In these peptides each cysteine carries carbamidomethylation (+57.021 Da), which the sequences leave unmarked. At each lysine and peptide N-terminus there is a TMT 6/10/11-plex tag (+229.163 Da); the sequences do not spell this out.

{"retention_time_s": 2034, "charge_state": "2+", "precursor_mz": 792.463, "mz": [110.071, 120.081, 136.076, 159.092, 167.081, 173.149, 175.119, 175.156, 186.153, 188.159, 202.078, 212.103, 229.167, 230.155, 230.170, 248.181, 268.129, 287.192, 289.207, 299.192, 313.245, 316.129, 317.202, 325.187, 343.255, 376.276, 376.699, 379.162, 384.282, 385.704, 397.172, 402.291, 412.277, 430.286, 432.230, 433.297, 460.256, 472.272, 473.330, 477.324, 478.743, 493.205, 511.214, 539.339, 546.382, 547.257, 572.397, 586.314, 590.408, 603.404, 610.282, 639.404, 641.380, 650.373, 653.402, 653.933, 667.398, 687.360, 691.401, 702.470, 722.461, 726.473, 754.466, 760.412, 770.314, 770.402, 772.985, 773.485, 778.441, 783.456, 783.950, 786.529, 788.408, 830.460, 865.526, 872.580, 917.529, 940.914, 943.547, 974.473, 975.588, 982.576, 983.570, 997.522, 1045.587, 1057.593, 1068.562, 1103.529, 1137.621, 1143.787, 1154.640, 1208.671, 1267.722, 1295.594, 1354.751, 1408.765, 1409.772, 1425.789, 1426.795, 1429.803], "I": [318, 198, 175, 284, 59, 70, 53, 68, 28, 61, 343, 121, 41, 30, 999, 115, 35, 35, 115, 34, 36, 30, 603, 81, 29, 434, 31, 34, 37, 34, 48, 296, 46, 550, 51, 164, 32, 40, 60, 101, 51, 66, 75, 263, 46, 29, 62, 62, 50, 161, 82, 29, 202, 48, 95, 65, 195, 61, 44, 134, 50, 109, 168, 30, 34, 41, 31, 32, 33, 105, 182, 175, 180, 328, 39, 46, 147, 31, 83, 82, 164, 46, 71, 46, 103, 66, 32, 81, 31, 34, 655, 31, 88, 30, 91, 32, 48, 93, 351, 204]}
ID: SLPNIYQYK, probability 99%
Modifications: only the fixed ones | Elemental formula: C69[13C]8H120N14[15N]2O19 | Monoisotopic mass: 1582.9125 Da | Matched intensity: 52% | Bonds covered: 8 of 8 | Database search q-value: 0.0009 | Observed mass: 1582.911 Da | Order taken from the database: none
Interpreted peaks:
230.170,whole tag
1154.640,y7
317.202,b1
430.286,b2
376.276,y1
830.460,y4
402.291,a2
539.339,y2
641.380,b4
667.398,y3
783.950,p-17(2+)
136.076,Imm-Y
754.466,b5
917.529,b6
212.103,PN internal
289.207,a1
726.473,a5
783.456,p-18(2+)
1045.587,b7
1267.722,y8
943.547,y5
325.187,LPN internal
1057.593,y6
650.373,y3-17
412.277,b2-18
472.272,y5(2+)
1137.621,y7-17

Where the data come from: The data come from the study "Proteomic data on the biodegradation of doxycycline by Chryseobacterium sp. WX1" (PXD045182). The sample derives from Chryseobacterium sp. P567. Sample conditions: strain: WX1; material: cells; time: 24 h; medium: doxycycline degradation medium. The protein sample was treated with trypsin for digestion. Instrument and fragmentation method: Orbitrap Exploris 480, HCD.